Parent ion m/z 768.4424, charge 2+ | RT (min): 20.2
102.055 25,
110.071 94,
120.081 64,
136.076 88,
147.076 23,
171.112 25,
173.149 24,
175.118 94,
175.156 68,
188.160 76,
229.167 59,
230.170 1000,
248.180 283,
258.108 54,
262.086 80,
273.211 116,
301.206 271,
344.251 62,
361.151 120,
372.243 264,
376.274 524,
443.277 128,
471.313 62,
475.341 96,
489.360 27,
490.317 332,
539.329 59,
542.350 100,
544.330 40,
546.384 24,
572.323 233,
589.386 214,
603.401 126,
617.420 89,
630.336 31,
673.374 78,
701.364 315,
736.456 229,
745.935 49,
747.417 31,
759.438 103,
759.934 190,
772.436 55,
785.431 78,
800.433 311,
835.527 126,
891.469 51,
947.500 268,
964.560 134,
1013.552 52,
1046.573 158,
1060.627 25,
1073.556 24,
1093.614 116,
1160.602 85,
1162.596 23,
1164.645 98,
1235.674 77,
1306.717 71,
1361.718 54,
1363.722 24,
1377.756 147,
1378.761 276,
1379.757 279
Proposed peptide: (+229.16)-AAAEEVFVNK(+229.16) - firm
Formula: C64[13C]8H116N14[15N]2O20; Error: -3.8 ppm; Share of listed intensity explained: 66%; Bond coverage: 9 of 9; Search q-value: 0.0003; Taxon: Qipengyuania flava; Order not shown by the fragments: none
Identified fragments:
- y1, 376.274
- y2, 490.317
- y3, 589.386
- y4, 736.456
- y5, 835.527
- y6, 964.560
- y7, 1093.614
- y8, 1164.645
- y9, 1235.674
- b1, 301.206
- b2, 372.243
- b3, 443.277
- b4, 572.323
- b5, 701.364
- b6, 800.433
- b7, 947.500
- b8, 1046.573
- b9, 1160.602
- a1, 273.211
- a2, 344.251
- a4, 544.330
- a5, 673.374
- a6, 772.436
- p-H2O++, 759.438
- p-NH3++, 759.934
- Imm-E, 102.055
- Imm-F, 120.081
- intact tag, 230.170

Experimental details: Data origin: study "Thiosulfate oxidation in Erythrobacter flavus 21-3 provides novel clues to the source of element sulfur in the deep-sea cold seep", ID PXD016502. The sample originates from Qipengyuania flava. Protein digestion was performed with trypsin. Run on Q Exactive Plus, fragmented with HCD.